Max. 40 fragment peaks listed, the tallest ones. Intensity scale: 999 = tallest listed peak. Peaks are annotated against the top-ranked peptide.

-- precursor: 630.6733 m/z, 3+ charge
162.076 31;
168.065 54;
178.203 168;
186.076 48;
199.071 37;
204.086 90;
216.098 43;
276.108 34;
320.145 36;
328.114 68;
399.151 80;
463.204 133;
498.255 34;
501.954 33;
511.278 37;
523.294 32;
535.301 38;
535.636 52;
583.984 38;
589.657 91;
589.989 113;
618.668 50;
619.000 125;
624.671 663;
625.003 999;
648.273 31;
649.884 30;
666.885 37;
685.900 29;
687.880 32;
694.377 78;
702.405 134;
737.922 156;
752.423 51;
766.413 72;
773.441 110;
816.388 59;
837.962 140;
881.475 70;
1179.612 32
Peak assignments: y4 = 498.26; y6 = 694.38; y12 2+ = 666.89; y13 2+ = 702.41; y14 2+ = 737.92; y15 2+ = 773.44; y16 2+ = 837.96; y17 2+ = 881.48; b2 = 216.10; b2-NH3 = 199.07; b3-NH3 = 328.11; b4-NH3 = 399.15; b12-NH3 = 1179.61; b14-H2O 2+ = 687.88; b15-NH3 2+ = 752.42; precursor-H2O 3+ = 624.67; precursor-NH3 3+ = 625.00
First choice: QSEAAAVRAPSKPVKTYS (90%)
Mods: none
Formula: C82H136N24O27
Error: -1.4 ppm
Matched intensity: 66%
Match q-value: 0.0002
Neutral mass: 1888.998 Da
Order not fixed by the main ion series: V7-K12, P13-V14, K15-S18

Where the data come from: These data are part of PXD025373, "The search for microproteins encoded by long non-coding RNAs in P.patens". The sample under study is from Physcomitrium patens. Peptidomic mass spectrometry of the moss Physcomitrella patens was used to validate translation of small open reading frames predicted in long non-coding RNAs. Endogenous peptide extraction as described previously; LC-MS/MS on a Q Exactive HF. The sample: material: gametophore; extract: endogenous peptides. Protease digestion: not performed. The measurements used Q Exactive HF as the mass spectrometer and HCD for fragmentation.